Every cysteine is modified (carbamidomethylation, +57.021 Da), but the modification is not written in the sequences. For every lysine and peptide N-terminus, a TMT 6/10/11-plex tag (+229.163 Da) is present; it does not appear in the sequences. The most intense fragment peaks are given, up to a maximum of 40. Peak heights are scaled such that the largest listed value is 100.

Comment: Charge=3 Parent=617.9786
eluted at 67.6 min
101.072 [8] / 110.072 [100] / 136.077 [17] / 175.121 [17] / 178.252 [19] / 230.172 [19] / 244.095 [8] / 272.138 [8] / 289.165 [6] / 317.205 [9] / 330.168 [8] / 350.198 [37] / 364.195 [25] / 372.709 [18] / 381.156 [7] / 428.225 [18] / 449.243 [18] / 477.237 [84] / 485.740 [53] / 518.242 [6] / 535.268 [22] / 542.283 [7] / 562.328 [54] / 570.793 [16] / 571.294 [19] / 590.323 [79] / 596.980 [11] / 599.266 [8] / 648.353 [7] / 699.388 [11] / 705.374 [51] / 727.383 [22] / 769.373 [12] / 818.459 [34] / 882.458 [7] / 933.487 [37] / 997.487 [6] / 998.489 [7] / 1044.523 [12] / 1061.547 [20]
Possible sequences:
- SCIHQDLGIYM[+15.9949]NR (prob. 0.99)
Molecular formula: C75[13C]4H127N22[15N]O24S2 | Theoretical neutral mass: 1850.8970 Da | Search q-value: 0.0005 | Neutral mass: 1850.914 Da | Order taken from the database: Y10-M11
Peaks accounted for:
101.072 [8] immonium Q / 110.072 [100] immonium H / 136.077 [17] immonium Y / 175.121 [17] y1 / 178.252 [19] n/a / 230.172 [19] whole tag / 244.095 [8] int QD / 272.138 [8] y2-NH3 / 289.165 [6] y2 / 317.205 [9] b1 / 330.168 [8] n/a / 350.198 [37] n/a / 364.195 [25] b4++ / 372.709 [18] n/a / 381.156 [7] int HQD / 428.225 [18] b5++ / 449.243 [18] a2 / 477.237 [84] b2 / 485.740 [53] b6++ / 518.242 [6] n/a / 535.268 [22] y4-CH4SO / 542.283 [7] b7++ / 562.328 [54] a3 / 570.793 [16] b8++ / 571.294 [19] b8++ M+1 / 590.323 [79] b3 / 596.980 [11] n/a / 599.266 [8] y4 / 648.353 [7] y5-CH4SO / 699.388 [11] a4 / 705.374 [51] y6-CH4SO / 727.383 [22] b4 / 769.373 [12] y6 / 818.459 [34] y7-CH4SO / 882.458 [7] y7 / 933.487 [37] y8-CH4SO / 997.487 [6] y8 / 998.489 [7] y8 M+1 / 1044.523 [12] n/a / 1061.547 [20] y9-CH4SO

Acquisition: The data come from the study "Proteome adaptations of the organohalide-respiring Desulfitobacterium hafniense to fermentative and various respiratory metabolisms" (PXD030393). The analysed material came from Desulfitobacterium hafniense DCB-2. Experimental condition: strain: DCB-2; material: cells; extract: OFF-Gel peptide fraction; fraction: 09. Protein cleavage by trypsin. Setup: Orbitrap Fusion Lumos, HCD.